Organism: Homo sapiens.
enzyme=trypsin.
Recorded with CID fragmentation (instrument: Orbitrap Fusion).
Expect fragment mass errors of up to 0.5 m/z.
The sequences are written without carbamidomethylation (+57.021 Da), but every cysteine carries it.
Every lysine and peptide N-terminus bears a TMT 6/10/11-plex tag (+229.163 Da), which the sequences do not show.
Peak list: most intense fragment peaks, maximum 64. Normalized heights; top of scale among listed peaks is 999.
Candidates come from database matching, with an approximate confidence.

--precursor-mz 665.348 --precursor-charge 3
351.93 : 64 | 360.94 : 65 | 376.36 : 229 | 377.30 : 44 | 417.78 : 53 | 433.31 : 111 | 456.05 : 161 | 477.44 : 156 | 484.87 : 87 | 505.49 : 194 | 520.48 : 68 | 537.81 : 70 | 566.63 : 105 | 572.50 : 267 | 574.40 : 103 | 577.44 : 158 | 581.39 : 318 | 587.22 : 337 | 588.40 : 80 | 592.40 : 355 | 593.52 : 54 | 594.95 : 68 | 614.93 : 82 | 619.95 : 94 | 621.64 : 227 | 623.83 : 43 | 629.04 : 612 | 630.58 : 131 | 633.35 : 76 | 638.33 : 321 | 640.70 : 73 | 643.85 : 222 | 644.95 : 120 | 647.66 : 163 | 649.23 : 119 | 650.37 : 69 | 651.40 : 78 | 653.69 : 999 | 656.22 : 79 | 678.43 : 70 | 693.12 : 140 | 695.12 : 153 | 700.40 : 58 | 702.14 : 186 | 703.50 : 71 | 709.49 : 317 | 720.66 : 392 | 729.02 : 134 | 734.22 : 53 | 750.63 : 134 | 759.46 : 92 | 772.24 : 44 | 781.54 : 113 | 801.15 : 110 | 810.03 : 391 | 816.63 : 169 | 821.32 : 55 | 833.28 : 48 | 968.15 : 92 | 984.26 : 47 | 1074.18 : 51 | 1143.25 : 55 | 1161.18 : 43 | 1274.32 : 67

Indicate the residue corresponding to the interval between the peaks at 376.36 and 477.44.
Peak-to-peak difference 101.08; matches threonine (T), residue mass 101.05.

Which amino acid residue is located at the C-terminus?
Lysine, i.e. K.

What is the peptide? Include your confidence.
1. M[+15.9949]YIYSGNSLQDTK	very high

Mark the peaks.
376.36 → y1
477.44 → y2
592.40 → y3
720.66 → y4
360.94 → y4++
653.69 → b3
581.39 → b8++
702.14 → b10++
759.46 → b11++
574.40 → y3-H2O
703.50 → y4-NH3
572.50 → b8-H2O++
629.04 → b9-H2O++
693.12 → b10-H2O++
750.63 → b11-H2O++
816.63 → b4 or y5-NH3
593.52 → y3 iso1

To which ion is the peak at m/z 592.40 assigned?
m/z 592.40 = y3; the last 3 residues (DTK), charge 1+.

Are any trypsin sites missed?
None present.